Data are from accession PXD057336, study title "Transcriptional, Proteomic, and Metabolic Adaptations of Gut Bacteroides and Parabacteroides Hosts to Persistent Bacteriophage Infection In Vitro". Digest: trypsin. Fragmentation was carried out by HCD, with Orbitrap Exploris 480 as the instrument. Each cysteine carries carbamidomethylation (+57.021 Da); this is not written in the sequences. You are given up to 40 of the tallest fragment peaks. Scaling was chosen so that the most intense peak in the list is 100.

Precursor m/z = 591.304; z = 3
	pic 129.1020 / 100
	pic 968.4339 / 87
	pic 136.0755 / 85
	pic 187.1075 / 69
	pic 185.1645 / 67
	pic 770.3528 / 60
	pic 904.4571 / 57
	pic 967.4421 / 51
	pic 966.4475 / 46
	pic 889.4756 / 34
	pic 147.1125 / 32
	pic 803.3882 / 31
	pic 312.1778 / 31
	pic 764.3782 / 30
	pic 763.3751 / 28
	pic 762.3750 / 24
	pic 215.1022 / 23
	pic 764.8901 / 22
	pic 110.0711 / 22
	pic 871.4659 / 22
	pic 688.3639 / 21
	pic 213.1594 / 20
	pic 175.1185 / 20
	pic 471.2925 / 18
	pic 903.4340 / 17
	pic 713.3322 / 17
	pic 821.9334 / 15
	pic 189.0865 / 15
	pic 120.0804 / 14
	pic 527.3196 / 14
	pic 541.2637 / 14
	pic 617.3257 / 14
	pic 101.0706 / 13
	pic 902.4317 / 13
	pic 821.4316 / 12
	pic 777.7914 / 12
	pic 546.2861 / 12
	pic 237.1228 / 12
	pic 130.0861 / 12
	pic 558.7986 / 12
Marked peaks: 110.07 (immonium H), 120.08 (immonium F), 175.12 (y1), 312.18 (y2), 471.29 (b5), 713.33 (y6), 770.35 (y7), 871.47 (b9-18), 889.48 (b9)
Peptide call: KGTLAPFSSIGNTADHR (strong, 90%)
Formula: C76H122N24O25; Theoretical neutral mass: 1770.9013 Da; Cleavages seen: 6 of 16; Residues whose order the peaks leave open: K1-A5, P6-S9, N12-D15
Further peaks fit a co-eluting peptide: DVYDAAVQGDK (2+), giving 147.11 (y1), 215.10 (b2), 546.29 (y5), 617.33 (y6), 688.36 (y7), 803.39 (y8), 966.45 (y9)